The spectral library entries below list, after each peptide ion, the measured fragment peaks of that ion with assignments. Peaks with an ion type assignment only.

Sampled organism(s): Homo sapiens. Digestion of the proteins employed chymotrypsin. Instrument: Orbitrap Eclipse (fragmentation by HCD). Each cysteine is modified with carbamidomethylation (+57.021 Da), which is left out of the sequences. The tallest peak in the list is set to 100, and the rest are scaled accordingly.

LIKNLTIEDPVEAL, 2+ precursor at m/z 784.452
Peak: 132.101 / 55 y1
Peak: 199.180 / 41 a2
Peak: 203.138 / 58 y2
Peak: 227.175 / 21 b2
Peak: 314.171 / 16 y3-H2O
Peak: 332.180 / 22 y3
Peak: 469.315 / 14 b4
Peak: 520.800 / 23 b9++
Peak: 528.303 / 33 y5
Peak: 569.330 / 16 b10++
Peak: 683.447 / 33 b6
Peak: 710.381 / 19 b13-NH3++
Peak: 796.535 / 19 b7
Peak: 925.569 / 19 b8
Peak: 1022.578 / 25 b9-H2O
Peak: 1040.600 / 100 b9
Peak: 1236.716 / 25 b11
Probability: 0.99

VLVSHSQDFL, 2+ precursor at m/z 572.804
Peak: 120.081 / 74 Imm-F
Peak: 132.102 / 23 y1
Peak: 185.165 / 100 a2
Peak: 213.160 / 65 b2
Peak: 279.169 / 19 y2
Peak: 306.156 / 8 int(VSH-H2O)
Peak: 324.169 / 19 int(VSH)
Peak: 468.187 / 19 int(HSQD)
Peak: 508.332 / 13 a5
Peak: 536.327 / 20 b5
Peak: 746.353 / 11 y6
Peak: 751.403 / 7 b7
Peak: 833.386 / 15 y7
Peak: 866.443 / 88 b8
Peak: 914.447 / 23 y8-H2O
Peak: 932.455 / 34 y8
Peak: 1013.518 / 16 b9
Peak: 1045.541 / 11 y9
Probability: 0.99

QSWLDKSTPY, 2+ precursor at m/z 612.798
Peak: 136.076 / 19 Imm-Y
Peak: 159.092 / 27 Imm-W
Peak: 182.081 / 3 y1
Peak: 188.103 / 8 a2
Peak: 198.087 / 10 b2-H2O
Peak: 199.071 / 4 b2-NH3
Peak: 216.098 / 7 b2
Peak: 279.134 / 100 y2
Peak: 357.215 / 3 int(LDK)
Peak: 380.182 / 4 y3
Peak: 384.167 / 8 b3-H2O
Peak: 385.152 / 9 b3-NH3
Peak: 402.175 / 4 b3
Peak: 415.198 / 4 int(WLD)
Peak: 432.210 / 7 int(DKST)
Peak: 497.250 / 6 b4-H2O
Peak: 498.238 / 5 b4-NH3
Peak: 603.794 / 10 precursor-H2O++
Peak: 710.336 / 12 y6
Peak: 740.369 / 5 b6-H2O
Peak: 823.418 / 11 y7
Peak: 828.388 / 4 b7-NH3
Peak: 928.448 / 9 b8-H2O
Peak: 929.435 / 9 b8-NH3
Peak: 946.465 / 2 b8
Peak: 1009.499 / 5 y8
Probability: 0.99